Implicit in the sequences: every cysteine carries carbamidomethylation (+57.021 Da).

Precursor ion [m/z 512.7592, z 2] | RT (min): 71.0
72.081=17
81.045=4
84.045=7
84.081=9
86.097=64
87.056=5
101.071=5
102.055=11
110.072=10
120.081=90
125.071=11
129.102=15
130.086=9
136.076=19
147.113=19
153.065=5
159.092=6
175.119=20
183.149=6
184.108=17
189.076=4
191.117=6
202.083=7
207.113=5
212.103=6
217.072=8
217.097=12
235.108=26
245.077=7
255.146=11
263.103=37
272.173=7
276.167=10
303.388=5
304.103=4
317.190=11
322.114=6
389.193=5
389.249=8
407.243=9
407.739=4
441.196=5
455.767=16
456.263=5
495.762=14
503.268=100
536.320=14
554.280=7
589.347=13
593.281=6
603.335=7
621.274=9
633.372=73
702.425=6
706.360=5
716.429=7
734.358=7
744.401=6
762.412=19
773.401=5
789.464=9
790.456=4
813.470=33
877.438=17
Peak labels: [(175.119, "y1+ +R"), (276.167, "y2+ +T"), (389.249, "y3+ +L"), (536.320, "y4+ +F"), (633.372, "y5+ +P"), (317.190, "y5++"), (762.412, "y6+ +E"), (877.438, "y7+ +D"), (263.103, "b2+ +FD"), (744.401, "y6-H2O+"), (235.108, "a2+"), (245.077, "DE internal"), (84.045, "Imm-E-H2O"), (86.097, "Imm-L/I"), (102.055, "Imm-E"), (120.081, "Imm-F")]
Peptide call: FDEPFLTR (firm)
Calculated mass: 1023.5025 Da | Bond coverage: 7 of 7 | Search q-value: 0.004 | Protein: Pachytene checkpoint protein 2 homolog (TRIP13, Q15645) | Location: 61-68 | Protein's organism: Homo sapiens | Peptide ends: one end was not made by the enzyme | Order taken from the database: none

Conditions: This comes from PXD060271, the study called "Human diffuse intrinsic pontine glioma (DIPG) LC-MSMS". Organism(s): Homo sapiens. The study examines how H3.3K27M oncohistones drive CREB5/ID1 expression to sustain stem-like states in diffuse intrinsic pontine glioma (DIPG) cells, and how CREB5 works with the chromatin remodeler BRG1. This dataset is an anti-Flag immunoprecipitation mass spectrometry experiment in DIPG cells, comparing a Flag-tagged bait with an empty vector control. Sample details: material: cells; extract: anti-Flag immunoprecipitation. Proteins were cut into peptides with trypsin. The fragmentation method was HCD, and the measurements were made on Q Exactive HF.